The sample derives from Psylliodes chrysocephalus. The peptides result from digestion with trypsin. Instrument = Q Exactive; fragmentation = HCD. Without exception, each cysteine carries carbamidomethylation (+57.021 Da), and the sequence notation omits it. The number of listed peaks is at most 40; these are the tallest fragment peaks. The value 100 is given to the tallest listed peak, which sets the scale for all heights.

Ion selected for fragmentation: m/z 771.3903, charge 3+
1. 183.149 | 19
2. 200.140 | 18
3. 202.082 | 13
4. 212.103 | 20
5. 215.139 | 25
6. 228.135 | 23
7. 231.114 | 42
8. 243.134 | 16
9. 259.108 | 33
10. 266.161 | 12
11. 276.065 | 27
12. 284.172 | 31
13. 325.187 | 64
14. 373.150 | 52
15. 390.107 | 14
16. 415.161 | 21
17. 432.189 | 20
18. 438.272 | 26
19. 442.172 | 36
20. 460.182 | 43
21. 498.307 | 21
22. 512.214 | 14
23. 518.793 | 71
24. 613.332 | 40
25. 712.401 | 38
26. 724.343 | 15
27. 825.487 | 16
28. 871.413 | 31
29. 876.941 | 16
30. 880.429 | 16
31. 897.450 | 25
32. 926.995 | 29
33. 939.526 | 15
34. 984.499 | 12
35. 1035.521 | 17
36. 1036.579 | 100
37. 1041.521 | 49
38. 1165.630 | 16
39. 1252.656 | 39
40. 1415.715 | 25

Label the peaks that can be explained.
y2 284.172
y4 498.307
y5 613.332
y6 712.401
y7 825.487
y8 939.526
y9 1036.579
y9^2 518.793
y10 1165.630
y11 1252.656
y12 1415.715
y16^2 926.995
b2 259.108
b3 373.150
b4 460.182
b8 897.450
y2-H2O 266.161
b4-H2O 442.172
b8-NH3 880.429
a2 231.114
a4 432.189
int. LN-CO 200.140
int. NS 202.082
int. PN 212.103
int. TI 215.139
int. LN 228.135
int. PLN 325.187
int. PLNL 438.272

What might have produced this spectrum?
[Gln->pyro-Glu]-QFNSPLNLYSEPNLVDTIHK (confident, 99%)

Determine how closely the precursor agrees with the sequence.
Taking 771.3901 as the calculated m/z, the error equals +0.3 ppm.